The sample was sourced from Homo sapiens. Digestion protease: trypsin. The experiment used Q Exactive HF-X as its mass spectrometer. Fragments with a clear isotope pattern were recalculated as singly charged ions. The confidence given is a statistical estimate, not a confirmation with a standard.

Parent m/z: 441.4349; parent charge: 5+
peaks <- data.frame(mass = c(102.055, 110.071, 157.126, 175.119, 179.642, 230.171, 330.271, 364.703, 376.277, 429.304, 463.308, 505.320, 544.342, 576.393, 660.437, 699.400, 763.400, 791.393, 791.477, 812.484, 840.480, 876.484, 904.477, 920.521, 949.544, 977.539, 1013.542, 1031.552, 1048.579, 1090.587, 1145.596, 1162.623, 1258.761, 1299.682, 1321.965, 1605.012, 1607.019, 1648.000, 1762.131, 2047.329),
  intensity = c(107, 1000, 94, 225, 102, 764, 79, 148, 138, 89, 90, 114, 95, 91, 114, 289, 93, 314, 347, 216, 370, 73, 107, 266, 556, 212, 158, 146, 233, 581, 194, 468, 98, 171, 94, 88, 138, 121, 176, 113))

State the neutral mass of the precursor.
Neutral mass: 2202.138 Da; formula: (m/z − 1.00728) × 5.

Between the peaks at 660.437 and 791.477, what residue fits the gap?
The step is 131.040; methionine (M) has residue mass 131.040 and matches it.

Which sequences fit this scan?
- [TMT6plex]-RM[Oxidation]EELHNQEMQK[TMT6plex]R - 99%

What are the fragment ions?
Imm-E (102.055), Imm-H (110.071), y1 (175.119), whole tag (230.171), y3 (660.437), a4 (763.400), b4 (791.393), y4 (791.477), b5-CH4SO (840.480), a5 (876.484), b5 (904.477), y5 (920.521), b6-CH4SO (977.539), y6-NH3 (1031.552), y6 (1048.579), y7-NH3 (1145.596), y7 (1162.623), y8 (1299.682)